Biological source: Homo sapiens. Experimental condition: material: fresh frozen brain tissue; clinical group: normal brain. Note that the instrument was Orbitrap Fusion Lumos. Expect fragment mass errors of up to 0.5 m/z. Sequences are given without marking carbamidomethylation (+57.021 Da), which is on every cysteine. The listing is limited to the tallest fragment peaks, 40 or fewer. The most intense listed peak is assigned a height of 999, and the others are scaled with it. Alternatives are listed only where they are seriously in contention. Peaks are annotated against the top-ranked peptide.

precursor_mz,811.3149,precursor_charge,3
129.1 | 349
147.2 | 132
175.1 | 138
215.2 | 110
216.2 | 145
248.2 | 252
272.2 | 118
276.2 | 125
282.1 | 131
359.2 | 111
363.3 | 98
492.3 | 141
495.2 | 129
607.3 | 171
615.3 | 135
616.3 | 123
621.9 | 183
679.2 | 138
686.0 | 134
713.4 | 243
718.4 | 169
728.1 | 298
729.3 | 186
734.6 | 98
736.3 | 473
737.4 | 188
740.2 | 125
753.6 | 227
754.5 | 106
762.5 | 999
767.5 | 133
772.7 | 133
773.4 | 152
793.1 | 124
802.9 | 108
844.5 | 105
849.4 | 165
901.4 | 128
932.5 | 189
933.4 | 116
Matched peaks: 129.1 y1-H2O | 147.2 y1 | 175.1 a2 | 248.2 y2 | 359.2 b4 | 363.3 y3 | 492.3 y4 | 607.3 y5 | 736.3 y6 | 737.4 y6 M+1 | 849.4 y7 | 901.4 b9-H3PO4 | 932.5 y8-H2O
Call: SDGVKESS[Phospho]ES[Phospho]TNTTIEDEDTK
Chance of being right: 10%
Could also be: SDGVKES[Phospho]SES[Phospho]TNTTIEDEDTK, probability 10%; SDGVKESS[Phospho]EST[Phospho]NTTIEDEDTK, probability 10%; SDGVKES[Phospho]SEST[Phospho]NTTIEDEDTK, probability 10%; another sequence or form, probability 60%
Localization is not certain.
Neutral mass: 2430.923 Da